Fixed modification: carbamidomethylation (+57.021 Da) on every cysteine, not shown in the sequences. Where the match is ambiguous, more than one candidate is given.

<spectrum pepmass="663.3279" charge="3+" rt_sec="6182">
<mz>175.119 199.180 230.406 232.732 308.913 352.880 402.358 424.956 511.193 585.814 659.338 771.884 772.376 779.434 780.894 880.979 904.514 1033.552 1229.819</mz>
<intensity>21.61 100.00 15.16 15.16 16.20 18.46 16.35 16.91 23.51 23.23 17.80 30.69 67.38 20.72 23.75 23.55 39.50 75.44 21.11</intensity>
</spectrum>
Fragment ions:
175.119	y1
904.514	y7
1033.552	y8
585.814	y9²⁺
659.338	y10²⁺
780.894	y12²⁺
771.884	y12-H2O²⁺
772.376	y12-NH3²⁺
Leading candidate: QDAIQDFHEVCLILMR
Reliability: 90%
Molecular formula: C86H138N24O26S2 | Theoretical neutral mass: 1986.9656 Da | Mass error: -1.9 ppm | Share of listed intensity explained: 51% | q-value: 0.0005 | Observed mass: 1986.962 Da

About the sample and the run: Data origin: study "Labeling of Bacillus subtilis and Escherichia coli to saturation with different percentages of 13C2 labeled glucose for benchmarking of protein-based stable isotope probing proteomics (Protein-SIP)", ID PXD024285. The study's record names Escherichia coli and Bacillus subtilis subsp. subtilis 6051-HGW. Conditions of this sample: strain: ATCC 6051; material: cells; medium: Bacillus minimal medium with glucose; treatment: glucose-2-13C labeling; dose: 0% 13C2 glucose (natural abundance). For digestion, trypsin was used. Acquisition: HCD on Q Exactive Plus.